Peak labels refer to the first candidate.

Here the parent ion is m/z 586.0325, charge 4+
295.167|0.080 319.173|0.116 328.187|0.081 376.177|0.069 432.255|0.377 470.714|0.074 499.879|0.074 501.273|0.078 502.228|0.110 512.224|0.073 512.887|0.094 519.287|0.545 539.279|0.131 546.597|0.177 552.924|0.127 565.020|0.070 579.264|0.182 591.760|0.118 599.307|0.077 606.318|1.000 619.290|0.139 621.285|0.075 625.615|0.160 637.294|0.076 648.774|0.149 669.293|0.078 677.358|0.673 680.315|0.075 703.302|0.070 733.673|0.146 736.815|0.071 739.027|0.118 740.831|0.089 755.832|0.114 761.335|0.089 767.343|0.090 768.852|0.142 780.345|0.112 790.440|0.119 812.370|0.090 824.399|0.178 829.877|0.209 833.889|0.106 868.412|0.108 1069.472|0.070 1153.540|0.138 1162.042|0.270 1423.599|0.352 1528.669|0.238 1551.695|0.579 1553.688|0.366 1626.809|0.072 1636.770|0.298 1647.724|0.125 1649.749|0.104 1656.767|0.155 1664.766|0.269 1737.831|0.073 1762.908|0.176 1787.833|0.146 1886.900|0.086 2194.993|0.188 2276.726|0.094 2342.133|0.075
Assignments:
319.17  y3 +SGR
432.26  y4 +L
519.29  y5 +S
606.32  y6 +S
677.36  y7 +A
790.44  y8 +L
579.26  y11²⁺ +AE(ca)E
1528.67  y14 +EEL
1656.77  y15 +K
552.92  y15³⁺
1551.70  b13
1664.77  b14 +L
868.41  b15²⁺ +A
637.29  b17³⁺ +SS
501.27  y5-H2O
755.83  y14-H2O²⁺
2194.99  y20-H2O
539.28  b5-NH3
703.30  b12-NH3²⁺
767.34  b13-H2O²⁺
1647.72  b14-NH3
1636.77  a14
Possible peptides:
* KQADLEKEELAEELASSLSGR, carrying a calcium ion in place of two protons (+37.947 Da) at an undetermined site 0.40
Precursor neutral mass: 2340.101 Da

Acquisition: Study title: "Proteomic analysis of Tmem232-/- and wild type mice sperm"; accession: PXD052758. The material is from Mus musculus. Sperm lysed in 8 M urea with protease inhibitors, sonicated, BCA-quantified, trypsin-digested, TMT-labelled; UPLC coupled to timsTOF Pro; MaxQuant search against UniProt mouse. Sample details: material: sperm from caudal epididymis; time: 8 weeks old; multiplexed genotypes: Tmem232 knockout and wild type. Proteolysis was carried out with trypsin. Instrument of acquisition: timsTOF Pro. Where isotope peaks gave a fragment's charge, it was converted to its singly charged m/z.